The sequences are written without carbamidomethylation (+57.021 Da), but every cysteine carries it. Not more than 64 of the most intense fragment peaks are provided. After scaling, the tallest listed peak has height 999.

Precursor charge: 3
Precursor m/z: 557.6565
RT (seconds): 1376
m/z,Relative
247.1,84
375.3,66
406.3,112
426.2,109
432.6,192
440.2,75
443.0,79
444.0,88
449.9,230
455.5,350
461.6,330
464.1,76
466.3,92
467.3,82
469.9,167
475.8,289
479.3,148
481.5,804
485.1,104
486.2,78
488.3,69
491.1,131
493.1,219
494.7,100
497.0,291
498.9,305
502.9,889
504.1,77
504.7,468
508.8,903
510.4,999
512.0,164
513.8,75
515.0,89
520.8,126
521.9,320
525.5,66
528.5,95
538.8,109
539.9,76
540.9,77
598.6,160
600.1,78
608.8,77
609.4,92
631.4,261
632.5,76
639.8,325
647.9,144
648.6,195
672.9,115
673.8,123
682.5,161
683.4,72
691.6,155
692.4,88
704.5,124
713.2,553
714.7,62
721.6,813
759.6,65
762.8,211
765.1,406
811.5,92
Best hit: AASPKKNNTKKQKVE
Estimated probability: 99%
Other candidates: none close
Modifications: none | Calculated monoisotopic mass: 1669.9475 Da | Precursor mass error: +0.1 ppm | From protein: FK506-binding protein 39 kDa (fkbp39, O74191) | Location: 197-211 | Taxon: Schizosaccharomyces pombe | Measured neutral mass: 1669.948 Da | Order not fixed by the main ion series: K6-N8, K11-Q12
Explained peaks:
| m/z | ion |
|---|---|
| 247.1 | y2 |
| 375.3 | y3 |
| 406.3 | b8^2 or y10^3 |
| 455.5 | b5 |
| 481.5 | y12^3 |
| 508.8 | b14^3 |
| 510.4 | y13^3 |
| 512.0 | b10-H2O^2 |
| 520.8 | b10^2 |
| 608.8 | y10^2 |
| 631.4 | y5 |
| 632.5 | y5 M+1 |
| 672.9 | y11^2 |
| 713.2 | b13^2 |
| 721.6 | y12^2 |
| 759.6 | y6 |
| 762.8 | b14^2 |
| 765.1 | y13^2 |
| 811.5 | b8 |

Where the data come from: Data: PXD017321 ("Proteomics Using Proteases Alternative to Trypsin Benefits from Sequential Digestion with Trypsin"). Derived from Schizosaccharomyces pombe OY26. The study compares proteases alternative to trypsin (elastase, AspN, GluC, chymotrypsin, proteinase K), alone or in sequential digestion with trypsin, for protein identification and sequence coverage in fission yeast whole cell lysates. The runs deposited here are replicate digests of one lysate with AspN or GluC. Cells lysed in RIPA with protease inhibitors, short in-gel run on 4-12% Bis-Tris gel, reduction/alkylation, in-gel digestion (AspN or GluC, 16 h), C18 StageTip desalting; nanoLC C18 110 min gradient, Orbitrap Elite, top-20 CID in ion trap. Sample details: strain: oy26; material: whole cell lysate; extract: in-gel digest with GluC. The digesting enzyme was Glu-C. The peptide ions were fragmented by CID; the mass spectrometer was LTQ Orbitrap Elite. Fragments were measured at unit resolution, so match them within 0.5 m/z.